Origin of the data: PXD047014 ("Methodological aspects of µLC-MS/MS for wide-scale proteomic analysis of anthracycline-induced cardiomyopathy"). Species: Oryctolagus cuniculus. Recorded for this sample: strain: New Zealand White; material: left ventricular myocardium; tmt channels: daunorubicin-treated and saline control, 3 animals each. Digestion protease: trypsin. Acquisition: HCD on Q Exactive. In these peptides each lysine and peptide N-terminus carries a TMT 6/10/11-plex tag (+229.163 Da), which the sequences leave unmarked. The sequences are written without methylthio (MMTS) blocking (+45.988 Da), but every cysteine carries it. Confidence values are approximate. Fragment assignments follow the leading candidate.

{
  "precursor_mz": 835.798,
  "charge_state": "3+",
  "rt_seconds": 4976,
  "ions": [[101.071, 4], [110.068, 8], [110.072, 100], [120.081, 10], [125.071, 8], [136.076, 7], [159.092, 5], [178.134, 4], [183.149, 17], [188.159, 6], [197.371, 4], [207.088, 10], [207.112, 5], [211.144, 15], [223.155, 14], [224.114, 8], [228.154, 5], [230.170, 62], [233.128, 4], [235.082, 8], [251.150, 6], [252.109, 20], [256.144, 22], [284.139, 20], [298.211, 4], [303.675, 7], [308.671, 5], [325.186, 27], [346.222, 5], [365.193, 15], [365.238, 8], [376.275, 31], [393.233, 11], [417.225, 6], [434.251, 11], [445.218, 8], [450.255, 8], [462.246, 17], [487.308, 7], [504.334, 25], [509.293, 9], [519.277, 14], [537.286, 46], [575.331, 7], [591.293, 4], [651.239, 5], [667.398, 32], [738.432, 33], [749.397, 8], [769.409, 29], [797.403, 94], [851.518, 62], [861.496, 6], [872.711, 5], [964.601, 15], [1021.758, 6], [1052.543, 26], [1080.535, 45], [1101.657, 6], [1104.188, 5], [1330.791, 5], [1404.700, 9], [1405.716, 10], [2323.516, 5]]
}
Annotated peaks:
- y1, 376.275
- y2, 504.334
- y3, 667.398
- y4, 738.432
- y5, 851.518
- y6, 964.601
- y7, 1101.657
- b1, 393.233
- b2, 450.255
- b3, 537.286
- b5, 797.403
- b7, 1080.535
- y2-NH3, 487.308
- b3-H2O, 519.277
- a1, 365.238
- a3, 509.293
- a5, 769.409
- a7, 1052.543
- PL-CO internal, 183.149
- PL internal, 211.144
- HI-CO internal, 223.155
- NH-CO internal, 224.114
- HI internal, 251.150
- NH internal, 252.109
- PW-CO internal, 256.144
- PW internal, 284.139
- ILA internal, 298.211
- PLN internal, 325.186
- LNH internal, 365.193
- PLNH internal, 462.246
- PLNHI internal, 575.331
- imm Q, 101.071
- imm H, 110.072
- imm Y, 136.076
- imm W, 159.092
- whole tag, 230.170
Proposed peptide: YGSPYPWPLNHILAYQK
Conf.: firm
Modified residues: only the fixed ones
Elemental formula: C116[13C]8H179N25[15N]2O28
Explained intensity: 83%
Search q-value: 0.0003
Species: Oryctolagus cuniculus
Order not fixed by the main ion series: P4-Y5, P6-W7, P8-N10